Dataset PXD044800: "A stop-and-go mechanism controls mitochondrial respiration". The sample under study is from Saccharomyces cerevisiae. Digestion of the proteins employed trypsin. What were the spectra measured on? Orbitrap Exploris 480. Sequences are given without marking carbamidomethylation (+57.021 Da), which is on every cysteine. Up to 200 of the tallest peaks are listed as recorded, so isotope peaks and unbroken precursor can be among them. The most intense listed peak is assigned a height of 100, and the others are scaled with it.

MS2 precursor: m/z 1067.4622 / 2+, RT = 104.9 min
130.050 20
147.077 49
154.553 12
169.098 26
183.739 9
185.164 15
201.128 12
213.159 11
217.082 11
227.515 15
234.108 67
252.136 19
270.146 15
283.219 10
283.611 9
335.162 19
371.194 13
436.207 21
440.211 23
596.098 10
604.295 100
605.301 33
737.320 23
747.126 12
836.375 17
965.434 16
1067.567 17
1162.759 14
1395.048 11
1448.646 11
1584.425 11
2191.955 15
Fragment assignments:
130.050: y1-NH3
147.077: y1
169.098: PA internal
185.164: a2
213.159: b2
217.082: y2-NH3
234.108: y2
252.136: TPA-H2O internal
270.146: TPA internal
335.162: y3
371.194: TPAT internal
436.207: y4
604.295: y6
605.301: y6 iso1
737.320: b6
836.375: b7
965.434: b8
Proposed peptide: VLFDDM[Oxidation]VEYEDGTPATTSQ [99%]
Modified residues: oxidation on M6; Calculated monoisotopic mass: 2132.9096 Da; Share of listed intensity explained: 71%; Source protein: Cytochrome c1, heme protein, mitochondrial (CYT1, P07143); Taxon: Saccharomyces cerevisiae; Termini: one end was not made by the enzyme